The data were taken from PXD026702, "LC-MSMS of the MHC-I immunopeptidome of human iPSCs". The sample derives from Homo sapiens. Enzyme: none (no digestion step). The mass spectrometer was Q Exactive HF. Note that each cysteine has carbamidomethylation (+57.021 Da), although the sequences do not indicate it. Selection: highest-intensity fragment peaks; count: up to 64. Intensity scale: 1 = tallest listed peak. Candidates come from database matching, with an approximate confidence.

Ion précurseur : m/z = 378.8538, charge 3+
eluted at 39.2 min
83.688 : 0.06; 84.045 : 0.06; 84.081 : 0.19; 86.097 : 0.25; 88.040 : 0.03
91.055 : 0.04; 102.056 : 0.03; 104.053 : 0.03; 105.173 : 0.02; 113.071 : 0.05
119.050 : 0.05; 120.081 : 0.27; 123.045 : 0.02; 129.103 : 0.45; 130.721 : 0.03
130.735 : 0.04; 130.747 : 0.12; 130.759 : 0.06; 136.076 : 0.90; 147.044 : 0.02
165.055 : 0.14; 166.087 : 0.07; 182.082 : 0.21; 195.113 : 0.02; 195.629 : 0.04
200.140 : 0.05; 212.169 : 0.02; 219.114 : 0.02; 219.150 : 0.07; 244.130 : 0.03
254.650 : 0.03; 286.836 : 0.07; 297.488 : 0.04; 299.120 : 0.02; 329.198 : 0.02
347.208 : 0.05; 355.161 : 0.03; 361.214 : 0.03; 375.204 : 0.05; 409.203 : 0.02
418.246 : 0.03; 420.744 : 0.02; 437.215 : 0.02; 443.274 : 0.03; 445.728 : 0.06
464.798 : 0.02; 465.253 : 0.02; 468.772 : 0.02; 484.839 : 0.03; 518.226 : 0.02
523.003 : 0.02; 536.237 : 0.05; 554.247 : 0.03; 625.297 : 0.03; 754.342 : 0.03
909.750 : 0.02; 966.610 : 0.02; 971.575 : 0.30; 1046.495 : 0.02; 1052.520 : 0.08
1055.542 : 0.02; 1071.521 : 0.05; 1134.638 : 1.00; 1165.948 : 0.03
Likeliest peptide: KAFDYEKAY
ID confidence: 0.95
PTMs: none; Calculated monoisotopic mass: 1133.5393 Da; Organism: Homo sapiens; Precursor neutral mass: 1133.540 Da
Marked peaks:
83.688 : 0.06 [?]; 84.045 : 0.06 [imm. E-H2O]; 84.081 : 0.19 [imm. K-NH3]; 86.097 : 0.25 [?]; 88.040 : 0.03 [imm. D]
91.055 : 0.04 [?]; 102.056 : 0.03 [imm. E]; 104.053 : 0.03 [?]; 105.173 : 0.02 [?]; 113.071 : 0.05 [?]
119.050 : 0.05 [?]; 120.081 : 0.27 [imm. F]; 123.045 : 0.02 [?]; 129.103 : 0.45 [?]; 130.721 : 0.03 [?]
130.735 : 0.04 [?]; 130.747 : 0.12 [?]; 130.759 : 0.06 [?]; 136.076 : 0.90 [imm. Y]; 147.044 : 0.02 [?]
165.055 : 0.14 [?]; 166.087 : 0.07 [?]; 182.082 : 0.21 [y1]; 195.113 : 0.02 [?]; 195.629 : 0.04 [?]
200.140 : 0.05 [b2]; 212.169 : 0.02 [?]; 219.114 : 0.02 [?]; 219.150 : 0.07 [?]; 244.130 : 0.03 [?]
254.650 : 0.03 [?]; 286.836 : 0.07 [?]; 297.488 : 0.04 [?]; 299.120 : 0.02 [?]; 329.198 : 0.02 [b3-H2O]
347.208 : 0.05 [b3]; 355.161 : 0.03 [?]; 361.214 : 0.03 [?]; 375.204 : 0.05 [?]; 409.203 : 0.02 [?]
418.246 : 0.03 [?]; 420.744 : 0.02 [?]; 437.215 : 0.02 [?]; 443.274 : 0.03 [?]; 445.728 : 0.06 [?]
464.798 : 0.02 [?]; 465.253 : 0.02 [?]; 468.772 : 0.02 [?]; 484.839 : 0.03 [?]; 518.226 : 0.02 [?]
523.003 : 0.02 [?]; 536.237 : 0.05 [int. DYEK]; 554.247 : 0.03 [?]; 625.297 : 0.03 [b5]; 754.342 : 0.03 [b6]
909.750 : 0.02 [?]; 966.610 : 0.02 [?]; 971.575 : 0.30 [?]; 1046.495 : 0.02 [?]; 1052.520 : 0.08 [?]
1055.542 : 0.02 [?]; 1071.521 : 0.05 [?]; 1134.638 : 1.00 [?]; 1165.948 : 0.03 [?]